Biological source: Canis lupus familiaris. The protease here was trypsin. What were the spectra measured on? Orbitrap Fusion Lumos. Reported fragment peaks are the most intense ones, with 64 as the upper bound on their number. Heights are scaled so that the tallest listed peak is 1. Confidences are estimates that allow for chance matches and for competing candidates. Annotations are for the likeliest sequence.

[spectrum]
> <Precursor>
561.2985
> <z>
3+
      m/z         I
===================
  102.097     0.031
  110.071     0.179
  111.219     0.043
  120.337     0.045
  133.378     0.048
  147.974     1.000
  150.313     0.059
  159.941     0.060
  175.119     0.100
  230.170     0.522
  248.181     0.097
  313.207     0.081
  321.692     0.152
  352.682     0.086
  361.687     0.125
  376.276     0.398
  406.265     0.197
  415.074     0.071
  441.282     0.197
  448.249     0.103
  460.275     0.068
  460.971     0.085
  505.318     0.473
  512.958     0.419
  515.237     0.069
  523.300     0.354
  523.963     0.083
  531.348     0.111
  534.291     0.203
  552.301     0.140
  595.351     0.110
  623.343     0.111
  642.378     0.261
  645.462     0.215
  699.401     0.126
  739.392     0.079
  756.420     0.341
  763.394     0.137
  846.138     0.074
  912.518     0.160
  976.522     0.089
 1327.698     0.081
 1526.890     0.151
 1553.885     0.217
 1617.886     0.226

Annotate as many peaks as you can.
{"y1 +K(+229.16)": 376.28, "y2 +E": 505.32, "y3 +H": 642.38, "y3(2+)": 321.69, "y4 +N": 756.42, "y6 +GV": 912.52, "b3 +(+229.16)-M(+15.99)FV": 623.34, "y4-NH3": 739.39, "y6-NH3(2+)": 448.25, "b2-CH4SO": 460.28, "a3": 595.35, "imm. H": 110.07, "cleaved tag": 230.17}

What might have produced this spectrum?
(+229.16)-M(+15.99)FVM(+15.99)GVNHEK(+229.16) 99%

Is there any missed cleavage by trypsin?
Missed sites: 0.